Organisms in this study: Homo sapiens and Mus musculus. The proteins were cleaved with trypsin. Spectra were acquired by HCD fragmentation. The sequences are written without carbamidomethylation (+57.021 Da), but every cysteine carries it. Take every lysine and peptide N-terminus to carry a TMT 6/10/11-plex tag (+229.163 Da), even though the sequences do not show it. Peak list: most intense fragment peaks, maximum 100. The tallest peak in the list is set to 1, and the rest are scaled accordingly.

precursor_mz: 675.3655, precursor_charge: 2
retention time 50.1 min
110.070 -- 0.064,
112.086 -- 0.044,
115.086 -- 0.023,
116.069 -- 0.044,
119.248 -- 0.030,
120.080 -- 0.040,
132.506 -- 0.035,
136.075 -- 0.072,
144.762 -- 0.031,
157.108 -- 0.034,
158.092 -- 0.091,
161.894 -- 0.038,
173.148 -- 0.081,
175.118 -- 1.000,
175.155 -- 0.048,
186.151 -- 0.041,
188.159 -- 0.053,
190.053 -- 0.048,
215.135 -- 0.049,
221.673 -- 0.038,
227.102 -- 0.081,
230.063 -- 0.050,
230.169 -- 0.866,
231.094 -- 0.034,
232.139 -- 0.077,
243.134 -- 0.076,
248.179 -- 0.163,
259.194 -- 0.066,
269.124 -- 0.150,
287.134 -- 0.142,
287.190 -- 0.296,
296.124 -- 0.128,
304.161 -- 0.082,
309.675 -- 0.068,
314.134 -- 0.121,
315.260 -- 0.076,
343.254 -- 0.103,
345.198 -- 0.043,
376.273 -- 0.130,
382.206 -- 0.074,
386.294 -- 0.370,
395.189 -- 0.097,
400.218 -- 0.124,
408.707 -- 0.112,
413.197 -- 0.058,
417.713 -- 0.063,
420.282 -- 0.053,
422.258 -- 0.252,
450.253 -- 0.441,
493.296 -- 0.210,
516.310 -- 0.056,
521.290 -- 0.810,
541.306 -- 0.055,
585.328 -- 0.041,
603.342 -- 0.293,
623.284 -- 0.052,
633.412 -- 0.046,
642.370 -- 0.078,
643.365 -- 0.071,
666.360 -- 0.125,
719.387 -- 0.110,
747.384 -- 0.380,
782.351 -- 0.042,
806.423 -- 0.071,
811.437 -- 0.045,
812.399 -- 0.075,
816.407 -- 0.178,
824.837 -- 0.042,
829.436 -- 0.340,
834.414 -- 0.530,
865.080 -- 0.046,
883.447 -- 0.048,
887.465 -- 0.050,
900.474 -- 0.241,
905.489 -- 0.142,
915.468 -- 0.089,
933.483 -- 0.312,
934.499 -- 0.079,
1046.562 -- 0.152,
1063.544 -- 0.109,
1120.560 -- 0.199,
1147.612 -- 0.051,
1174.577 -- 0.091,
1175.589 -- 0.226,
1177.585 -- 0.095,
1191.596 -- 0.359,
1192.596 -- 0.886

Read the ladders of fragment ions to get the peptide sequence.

The precursor ion (m/z 675.3655, charge 2+) has a neutral mass of 1348.716 Da.

y ladder, read from the C-terminal end, beginning with water plus a proton (19.018):
y1 175.118: +156.100 = R
y2 304.161: +129.043 = E
y4 516.310: +212.149 = possibly L/I + V
y5 603.342: +87.032 = S
y7 829.436: +226.094 = possibly E + P
y8 900.474: +71.038 = A
y9 1063.544: +163.070 = Y
The last y ion falls 286.18 short of MH+, which corresponds to G with the terminal +229.16

b ions read from the N-terminal end; the starting point is a proton (1.007):
b1 287.190: +286.183 = G with the terminal +229.16
b2 450.253: +163.063 = Y
b3 521.290: +71.037 = A
b5 747.384: +226.094 = possibly E + P
b6 834.414: +87.030 = S
b7 933.483: +99.069 = V
b8 1046.562: +113.079 = L/I
Remainder from the last b ion to MH+ minus water: 285.15 = possibly E + R, or V + W

Result: GYA[226.094]SVLER, incomplete where a mass is shown. Any L could be I.

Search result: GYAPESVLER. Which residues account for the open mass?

PE weighs 226.095, for the gap of 226.094.
Peptide mass: 1348.719 Da (calculated).

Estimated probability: 99%
Annotated peaks:
175.118	y1+
304.161	y2+
516.310	y4+
603.342	y5+
829.436	y7+
900.474	y8+
1063.544	y9+
287.190	b1+
450.253	b2+
521.290	b3+
747.384	b5+
834.414	b6+
933.483	b7+
1046.562	b8+
157.108	y1-H2O+
158.092	y1-NH3+
287.134	y2-NH3+
400.218	y3-NH3+
585.328	y5-H2O+
883.447	y8-NH3+
816.407	b6-H2O+
915.468	b7-H2O+
259.194	a1+
422.258	a2+
493.296	a3+
719.387	a5+
806.423	a6+
905.489	a7+
666.360	precursor-H2O++
227.102	int PE
243.134	int LE
296.124	int PES-H2O
314.134	int PES
112.086	immonium R-NH3
136.075	immonium Y
230.169	whole tag